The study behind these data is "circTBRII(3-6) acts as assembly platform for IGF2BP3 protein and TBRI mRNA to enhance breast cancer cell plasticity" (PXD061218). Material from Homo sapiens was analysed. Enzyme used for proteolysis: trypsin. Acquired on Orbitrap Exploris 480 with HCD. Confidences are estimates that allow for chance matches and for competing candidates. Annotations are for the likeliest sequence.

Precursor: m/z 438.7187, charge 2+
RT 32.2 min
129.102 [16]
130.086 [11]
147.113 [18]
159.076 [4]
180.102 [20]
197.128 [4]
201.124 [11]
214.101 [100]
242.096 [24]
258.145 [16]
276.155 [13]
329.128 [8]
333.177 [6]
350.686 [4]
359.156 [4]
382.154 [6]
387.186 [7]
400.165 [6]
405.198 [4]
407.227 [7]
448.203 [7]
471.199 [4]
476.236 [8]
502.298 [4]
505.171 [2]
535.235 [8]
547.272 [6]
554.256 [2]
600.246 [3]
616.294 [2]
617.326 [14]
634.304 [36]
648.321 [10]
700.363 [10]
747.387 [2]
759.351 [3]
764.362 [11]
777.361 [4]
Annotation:
147.113 → y1
333.177 → y3
448.203 → y4
547.272 → y5
634.304 → y6
747.387 → y7
129.102 → y1-H2O
130.086 → y1-NH3
201.124 → y2-NH3
616.294 → y6-H2O
Interpretation: ELSVDDAK
Certainty: almost certain
Runners-up: none in contention
Modified residues: none; Calculated mass: 875.4236 Da; Precursor error: -0.9 ppm; Share of listed intensity explained: 27%; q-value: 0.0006; Protein: Ryanodine receptor 2 (RYR2, Q92736); Position in protein: 1867-1874; Residues the ladder does not order: D6-A7